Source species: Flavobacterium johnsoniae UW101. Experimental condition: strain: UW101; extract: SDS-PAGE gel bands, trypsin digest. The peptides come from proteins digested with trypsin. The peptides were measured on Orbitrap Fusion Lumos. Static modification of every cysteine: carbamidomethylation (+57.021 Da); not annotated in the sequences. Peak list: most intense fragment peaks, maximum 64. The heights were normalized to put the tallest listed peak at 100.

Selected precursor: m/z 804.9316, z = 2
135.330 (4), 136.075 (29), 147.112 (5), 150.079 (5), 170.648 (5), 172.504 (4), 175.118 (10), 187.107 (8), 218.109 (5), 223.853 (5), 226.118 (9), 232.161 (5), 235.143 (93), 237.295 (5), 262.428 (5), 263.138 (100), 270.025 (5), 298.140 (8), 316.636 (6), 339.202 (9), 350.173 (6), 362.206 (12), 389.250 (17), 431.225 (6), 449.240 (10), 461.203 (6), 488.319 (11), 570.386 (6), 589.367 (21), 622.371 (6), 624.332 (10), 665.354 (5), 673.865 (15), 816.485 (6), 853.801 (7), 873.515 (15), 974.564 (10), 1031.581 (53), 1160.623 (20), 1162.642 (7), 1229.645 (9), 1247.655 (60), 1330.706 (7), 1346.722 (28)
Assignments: y1+ +K = 147.11, y3+ +NK = 389.25, y4+ +V = 488.32, y5+ +T = 589.37, y7+ +NI = 816.49, y8+ +G = 873.52, y9+ +T = 974.56, y10+ +G = 1031.58, y11+ +E = 1160.62, y12+ +S = 1247.66, y12++ = 624.33, y13+ +V = 1346.72, y13++ = 673.87, b2+ +VY = 263.14, b3+ +V = 362.21, b4+ +S = 449.24, y12-H2O+ = 1229.65, y13-NH3++ = 665.35, b4-H2O+ = 431.23, a2+ = 235.14, int VS = 187.11, int YVS = 350.17, immonium Y = 136.08
Candidate: VYVSEGTGNITVNKK - very high
Calculated monoisotopic mass: 1607.8519 Da; Precursor error: -2.0 ppm; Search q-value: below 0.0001